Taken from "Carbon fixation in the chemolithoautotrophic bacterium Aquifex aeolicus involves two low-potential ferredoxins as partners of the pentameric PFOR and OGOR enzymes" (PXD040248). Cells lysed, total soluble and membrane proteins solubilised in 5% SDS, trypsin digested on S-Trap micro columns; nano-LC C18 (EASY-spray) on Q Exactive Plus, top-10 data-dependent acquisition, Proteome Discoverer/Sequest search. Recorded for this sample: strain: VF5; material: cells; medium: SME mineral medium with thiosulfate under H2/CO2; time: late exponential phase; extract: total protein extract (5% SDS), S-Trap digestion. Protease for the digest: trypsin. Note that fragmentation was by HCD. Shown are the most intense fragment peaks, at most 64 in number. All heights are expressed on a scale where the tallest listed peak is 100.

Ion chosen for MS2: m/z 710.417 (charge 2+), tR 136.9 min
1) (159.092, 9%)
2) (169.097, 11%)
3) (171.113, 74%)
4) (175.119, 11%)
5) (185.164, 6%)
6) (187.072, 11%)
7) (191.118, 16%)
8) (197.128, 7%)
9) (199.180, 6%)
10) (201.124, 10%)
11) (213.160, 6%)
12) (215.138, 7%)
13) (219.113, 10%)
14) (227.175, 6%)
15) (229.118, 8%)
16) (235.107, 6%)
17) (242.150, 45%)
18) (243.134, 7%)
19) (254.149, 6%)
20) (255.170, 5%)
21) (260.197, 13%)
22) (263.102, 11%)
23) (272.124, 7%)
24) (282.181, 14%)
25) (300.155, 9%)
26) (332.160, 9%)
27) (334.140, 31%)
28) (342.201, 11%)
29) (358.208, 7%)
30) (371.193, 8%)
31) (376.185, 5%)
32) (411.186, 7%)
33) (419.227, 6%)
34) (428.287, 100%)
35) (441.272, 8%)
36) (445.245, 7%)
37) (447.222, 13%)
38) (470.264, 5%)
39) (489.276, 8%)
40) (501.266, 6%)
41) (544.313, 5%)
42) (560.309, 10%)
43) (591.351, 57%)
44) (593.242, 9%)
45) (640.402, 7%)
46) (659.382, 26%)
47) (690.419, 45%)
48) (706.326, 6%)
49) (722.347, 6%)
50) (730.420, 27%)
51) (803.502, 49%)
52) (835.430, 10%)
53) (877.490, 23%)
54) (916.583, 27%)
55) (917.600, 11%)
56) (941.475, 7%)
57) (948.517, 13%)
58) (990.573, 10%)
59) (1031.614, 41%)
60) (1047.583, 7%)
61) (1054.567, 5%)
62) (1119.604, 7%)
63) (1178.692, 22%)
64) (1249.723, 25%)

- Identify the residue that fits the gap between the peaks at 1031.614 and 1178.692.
  Taking the difference yields 147.078, in agreement with phenylalanine (F), residue mass 147.068.

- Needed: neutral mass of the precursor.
  Applying (m/z − 1.00728) × 2 yields 1418.819 Da.

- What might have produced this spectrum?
  AVAFDLLVYPAIK
Estimated confidence: firm

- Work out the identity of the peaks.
  169.097: internal PA
171.113: b2
185.164: internal LV-CO
191.118: internal AF-CO
199.180: internal LL-CO
201.124: internal DL-CO
213.160: internal LV
219.113: internal AF
227.175: internal LL
229.118: internal DL
235.107: internal FD-CO
242.150: b3
260.197: y2
263.102: internal FD
282.181: internal PAI
332.160: internal YPA
334.140: internal AFD
342.201: internal DLL
376.185: internal FDL
428.287: y4
441.272: internal DLLV
445.245: internal YPAI
447.222: internal AFDL
591.351: y5
690.419: y6
730.420: b7
803.502: y7
916.583: y8
1031.614: y9
1178.692: y10
1249.723: y11